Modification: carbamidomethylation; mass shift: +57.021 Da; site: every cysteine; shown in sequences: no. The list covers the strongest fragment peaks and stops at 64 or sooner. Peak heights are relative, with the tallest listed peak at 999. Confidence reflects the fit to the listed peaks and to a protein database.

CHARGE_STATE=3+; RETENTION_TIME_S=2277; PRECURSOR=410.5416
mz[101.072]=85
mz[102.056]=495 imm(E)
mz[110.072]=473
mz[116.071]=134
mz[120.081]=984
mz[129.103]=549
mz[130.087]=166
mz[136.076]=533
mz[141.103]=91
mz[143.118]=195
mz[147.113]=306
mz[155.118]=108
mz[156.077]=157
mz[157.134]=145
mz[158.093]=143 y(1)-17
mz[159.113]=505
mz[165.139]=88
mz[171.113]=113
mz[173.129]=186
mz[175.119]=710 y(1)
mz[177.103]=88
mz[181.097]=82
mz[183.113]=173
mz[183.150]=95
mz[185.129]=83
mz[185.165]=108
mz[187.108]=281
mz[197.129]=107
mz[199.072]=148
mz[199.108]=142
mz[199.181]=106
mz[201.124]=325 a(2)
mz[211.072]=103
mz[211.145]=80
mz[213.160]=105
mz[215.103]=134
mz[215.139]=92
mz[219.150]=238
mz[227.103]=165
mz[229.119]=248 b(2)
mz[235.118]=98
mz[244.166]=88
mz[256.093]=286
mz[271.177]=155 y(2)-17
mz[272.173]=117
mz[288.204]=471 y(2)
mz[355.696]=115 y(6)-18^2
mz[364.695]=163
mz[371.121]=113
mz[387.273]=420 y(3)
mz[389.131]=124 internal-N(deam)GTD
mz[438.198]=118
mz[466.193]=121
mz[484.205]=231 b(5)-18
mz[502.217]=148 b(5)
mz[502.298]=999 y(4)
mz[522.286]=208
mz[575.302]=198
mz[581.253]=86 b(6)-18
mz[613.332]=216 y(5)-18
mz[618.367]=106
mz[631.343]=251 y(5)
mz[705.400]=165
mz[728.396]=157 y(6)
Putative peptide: LN(deam)GTDPEDVIR
P(correct): 0.98
Modified residues: deamidation on N2 | Chemical formula: C51H84N14O21 | Precursor error: +7.7 ppm | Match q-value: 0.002 | Order not shown by the fragments: L1-N2, G3-D5

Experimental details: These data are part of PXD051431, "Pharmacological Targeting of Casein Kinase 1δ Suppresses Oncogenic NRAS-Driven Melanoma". Organism of origin: Homo sapiens. Experimental condition: strain: SK-MEL-103; material: cells; treatment: bait: FLAG-S-NRAS Q61R; extract: tandem affinity purification (anti-FLAG then S-protein). The peptides result from digestion with trypsin. Fragment spectra were generated by HCD and measured on Q Exactive.